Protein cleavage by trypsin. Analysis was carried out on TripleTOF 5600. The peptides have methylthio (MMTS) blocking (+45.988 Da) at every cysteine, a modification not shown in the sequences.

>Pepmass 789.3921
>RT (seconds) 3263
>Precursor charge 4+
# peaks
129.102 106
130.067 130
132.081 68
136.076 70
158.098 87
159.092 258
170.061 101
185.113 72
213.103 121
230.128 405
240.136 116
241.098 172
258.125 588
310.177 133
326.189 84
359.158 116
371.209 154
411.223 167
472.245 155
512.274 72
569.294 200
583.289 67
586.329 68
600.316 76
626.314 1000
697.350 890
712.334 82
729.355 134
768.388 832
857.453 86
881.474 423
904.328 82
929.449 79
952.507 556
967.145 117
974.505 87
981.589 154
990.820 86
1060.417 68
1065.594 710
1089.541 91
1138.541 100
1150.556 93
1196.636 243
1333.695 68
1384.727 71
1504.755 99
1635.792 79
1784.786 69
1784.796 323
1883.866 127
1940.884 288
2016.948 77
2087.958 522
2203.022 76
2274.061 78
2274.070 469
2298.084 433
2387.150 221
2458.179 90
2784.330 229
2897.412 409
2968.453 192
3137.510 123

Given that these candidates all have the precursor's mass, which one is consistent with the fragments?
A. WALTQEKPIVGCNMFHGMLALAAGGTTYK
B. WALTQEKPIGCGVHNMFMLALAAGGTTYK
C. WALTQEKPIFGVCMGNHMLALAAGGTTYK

Choose C, WALTQEKPIFGVCMGNHMLALAAGGTTYK. The counts of b and y ions that match are 27 for A, 27 for B and 31 for C.

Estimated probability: 99%
Labelled peaks: 129.102 -> y1-H2O; 136.076 -> imm(Y); 159.092 -> imm(W); 230.128 -> a2; 258.125 -> b2; 310.177 -> y2; 359.158 -> int. TQE; 371.209 -> b3; 411.223 -> y3; 472.245 -> int. LTQE; 512.274 -> y4; 569.294 -> y5; 583.289 -> b5-NH3; 600.316 -> b5; 626.314 -> y6; 697.350 -> y7; 712.334 -> b6-NH3; 729.355 -> b6; 768.388 -> y8; 857.453 -> b7; 881.474 -> y9; 952.507 -> y10; 1065.594 -> y11; 1196.636 -> y12; 1333.695 -> y13; 1504.755 -> y15; 1635.792 -> y16; 1784.796 -> y17; 1883.866 -> y18; 1940.884 -> y19; 2087.958 -> y20; 2203.022 -> b19; 2274.070 -> b20; 2298.084 -> y22; 2387.150 -> b21; 2458.179 -> b22; 2784.330 -> y26; 2897.412 -> y27; 2968.453 -> y28